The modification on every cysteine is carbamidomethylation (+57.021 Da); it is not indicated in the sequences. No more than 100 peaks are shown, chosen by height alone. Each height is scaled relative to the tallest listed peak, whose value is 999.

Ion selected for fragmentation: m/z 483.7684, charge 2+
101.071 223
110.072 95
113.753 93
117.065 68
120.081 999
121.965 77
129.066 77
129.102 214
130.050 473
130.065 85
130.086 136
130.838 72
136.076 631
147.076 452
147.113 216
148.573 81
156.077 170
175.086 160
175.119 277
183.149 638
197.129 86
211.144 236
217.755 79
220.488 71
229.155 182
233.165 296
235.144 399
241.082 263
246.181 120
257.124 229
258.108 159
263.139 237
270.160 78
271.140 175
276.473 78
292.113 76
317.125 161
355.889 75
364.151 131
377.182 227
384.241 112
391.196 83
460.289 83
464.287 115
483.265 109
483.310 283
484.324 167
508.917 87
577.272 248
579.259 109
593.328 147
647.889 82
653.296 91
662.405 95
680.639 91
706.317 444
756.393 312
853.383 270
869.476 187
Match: PLYEAFVK (confidence 0.99)
Matched intensity: 36% | Organism: Mycobacterium tuberculosis | Order not fixed by the main ion series: A5-F6
Assigned peaks: imm F at 120.08 | y1-H2O at 129.10 | y1-NH3 at 130.09 | imm Y at 136.08 | y1 at 147.11 | a2 at 183.15 | b2 at 211.14 | y2-NH3 at 229.16 | y2 at 246.18 | YEA internal at 364.15 | y4 at 464.29 | y5 at 593.33 | y6 at 756.39 | y7 at 869.48

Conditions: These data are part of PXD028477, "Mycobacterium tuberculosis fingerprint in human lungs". Species in the dataset: Homo sapiens and Mycobacterium tuberculosis H37Rv. The sample: material: exhaled breath condensate; extract: total protein, trypsin digest. Digestion of the proteins employed trypsin. The instrument used was Q Exactive HF-X.